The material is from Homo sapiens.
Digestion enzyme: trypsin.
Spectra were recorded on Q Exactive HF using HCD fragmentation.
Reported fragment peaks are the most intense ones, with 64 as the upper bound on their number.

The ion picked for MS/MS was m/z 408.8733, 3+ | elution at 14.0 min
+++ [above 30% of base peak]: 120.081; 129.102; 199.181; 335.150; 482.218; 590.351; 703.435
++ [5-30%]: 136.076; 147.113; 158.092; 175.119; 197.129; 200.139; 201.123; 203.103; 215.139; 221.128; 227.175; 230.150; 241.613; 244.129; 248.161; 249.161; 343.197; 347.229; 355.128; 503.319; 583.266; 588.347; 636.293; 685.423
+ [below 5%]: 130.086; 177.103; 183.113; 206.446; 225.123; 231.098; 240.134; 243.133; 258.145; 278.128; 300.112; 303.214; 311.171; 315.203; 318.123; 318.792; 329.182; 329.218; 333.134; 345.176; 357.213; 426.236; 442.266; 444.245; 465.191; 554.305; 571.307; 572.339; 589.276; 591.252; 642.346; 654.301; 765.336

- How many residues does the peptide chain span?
  11 residues.

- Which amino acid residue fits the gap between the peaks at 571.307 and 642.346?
  Subtraction gives 71.039, which matches the residue mass of alanine (A) (71.037).

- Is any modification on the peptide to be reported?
  No, none to report.

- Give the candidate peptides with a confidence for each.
  AKELEATFGCR (almost certain)

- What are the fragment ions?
  175.12 -> y1, 278.13 -> y2, 335.15 -> y3, 482.22 -> y4, 241.61 -> y4 2+, 583.27 -> y5, 654.30 -> y6, 200.14 -> b2, 329.18 -> b3, 442.27 -> b4, 571.31 -> b5, 642.35 -> b6, 158.09 -> y1-NH3, 318.12 -> y3-NH3, 465.19 -> y4-NH3, 636.29 -> y6-H2O, 765.34 -> y7-H2O, 183.11 -> b2-NH3, 311.17 -> b3-H2O, 120.08 -> F immonium

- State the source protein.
  NACHT, LRR and PYD domains-containing protein 2 (NLRP2, Q9NX02), residues 566 to 576 (shared; other genes: 1).

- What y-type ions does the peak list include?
  y1, y2, y3, y4, y5 and y6.

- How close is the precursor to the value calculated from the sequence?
  The error is +1.0 ppm relative to the theoretical m/z of 408.8729.